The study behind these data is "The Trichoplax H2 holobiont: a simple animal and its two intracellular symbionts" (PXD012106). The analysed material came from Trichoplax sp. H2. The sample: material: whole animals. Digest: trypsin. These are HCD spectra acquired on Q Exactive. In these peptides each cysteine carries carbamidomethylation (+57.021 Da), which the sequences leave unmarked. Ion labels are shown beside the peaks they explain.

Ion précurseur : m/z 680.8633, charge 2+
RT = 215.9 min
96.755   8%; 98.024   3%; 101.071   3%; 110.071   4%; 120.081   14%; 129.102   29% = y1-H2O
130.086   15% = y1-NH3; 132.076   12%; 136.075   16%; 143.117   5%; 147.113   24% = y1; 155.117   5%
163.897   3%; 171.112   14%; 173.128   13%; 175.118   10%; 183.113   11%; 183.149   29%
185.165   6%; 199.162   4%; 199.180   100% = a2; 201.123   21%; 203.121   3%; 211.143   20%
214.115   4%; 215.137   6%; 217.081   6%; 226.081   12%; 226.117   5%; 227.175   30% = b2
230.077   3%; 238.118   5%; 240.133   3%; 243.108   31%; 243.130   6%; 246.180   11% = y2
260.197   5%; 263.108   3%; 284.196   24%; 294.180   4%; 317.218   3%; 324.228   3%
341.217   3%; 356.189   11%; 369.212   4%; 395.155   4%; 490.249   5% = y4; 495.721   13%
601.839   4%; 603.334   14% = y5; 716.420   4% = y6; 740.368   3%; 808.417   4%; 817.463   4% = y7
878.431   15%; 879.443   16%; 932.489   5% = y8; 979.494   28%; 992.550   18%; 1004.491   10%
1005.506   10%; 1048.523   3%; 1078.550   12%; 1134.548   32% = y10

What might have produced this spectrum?
LLSDDTIIEDVK, probability 99%

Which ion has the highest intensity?
The ion observed at m/z 199.180 is a2. It represents the first 2 residues (LL), charge 1+, minus CO.

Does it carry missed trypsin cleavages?
No site was missed.

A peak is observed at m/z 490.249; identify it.
m/z 490.249, ion y4, the last 4 residues (EDVK), charge 1+.

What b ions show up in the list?
b2.